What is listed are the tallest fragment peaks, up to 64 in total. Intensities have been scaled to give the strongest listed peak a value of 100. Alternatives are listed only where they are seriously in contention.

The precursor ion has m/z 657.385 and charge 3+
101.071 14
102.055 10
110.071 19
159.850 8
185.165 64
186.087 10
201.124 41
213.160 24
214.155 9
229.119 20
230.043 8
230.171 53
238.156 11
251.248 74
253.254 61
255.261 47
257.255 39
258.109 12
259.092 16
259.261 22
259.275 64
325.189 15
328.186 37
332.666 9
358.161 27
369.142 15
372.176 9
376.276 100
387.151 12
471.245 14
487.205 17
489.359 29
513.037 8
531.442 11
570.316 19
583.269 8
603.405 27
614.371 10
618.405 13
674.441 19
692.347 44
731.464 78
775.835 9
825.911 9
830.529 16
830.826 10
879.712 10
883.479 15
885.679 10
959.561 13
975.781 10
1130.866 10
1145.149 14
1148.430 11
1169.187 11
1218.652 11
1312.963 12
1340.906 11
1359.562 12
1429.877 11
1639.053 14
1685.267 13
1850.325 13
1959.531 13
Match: VIDLEEQLTVVGANIK[TMT6plex]
Reliability: 99%
Runners-up: none
Monoisotopic mass: 1969.1298 Da
Explained intensity: 42%
Cleavages seen: 9 of 15
Stretches of unproven order: V1-I2, L4-E5, E6-V10
Peaks accounted for:
101.071 14 Q immonium
102.055 10 E immonium
110.071 19 unassigned
159.850 8 unassigned
185.165 64 a2+
186.087 10 unassigned
201.124 41 unassigned
213.160 24 b2+
214.155 9 unassigned
229.119 20 unassigned
230.043 8 unassigned
230.171 53 tag ion
238.156 11 unassigned
251.248 74 unassigned
253.254 61 unassigned
255.261 47 unassigned
257.255 39 unassigned
258.109 12 unassigned
259.092 16 unassigned
259.261 22 unassigned
259.275 64 unassigned
325.189 15 unassigned
328.186 37 b3+
332.666 9 unassigned
358.161 27 int. DLE
369.142 15 int. EEQ-H2O
372.176 9 int. LEE
376.276 100 y1+
387.151 12 int. EEQ
471.245 14 int. IDLE
487.205 17 int. DLEE
489.359 29 y2+
513.037 8 unassigned
531.442 11 unassigned
570.316 19 b5+
583.269 8 unassigned
603.405 27 y3+
614.371 10 unassigned
618.405 13 unassigned
674.441 19 y4+
692.347 44 unassigned
731.464 78 y5+
775.835 9 unassigned
825.911 9 unassigned
830.529 16 y6+
830.826 10 unassigned
879.712 10 unassigned
883.479 15 unassigned
885.679 10 unassigned
959.561 13 unassigned
975.781 10 unassigned
1130.866 10 unassigned
1145.149 14 unassigned
1148.430 11 unassigned
1169.187 11 unassigned
1218.652 11 unassigned
1312.963 12 unassigned
1340.906 11 unassigned
1359.562 12 unassigned
1429.877 11 unassigned
1639.053 14 unassigned
1685.267 13 unassigned
1850.325 13 unassigned
1959.531 13 unassigned

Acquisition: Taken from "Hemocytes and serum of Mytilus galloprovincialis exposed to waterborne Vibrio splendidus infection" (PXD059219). The material is from Mytilus galloprovincialis. Protein digestion was performed with trypsin. The mass spectrometer was LTQ Orbitrap Elite.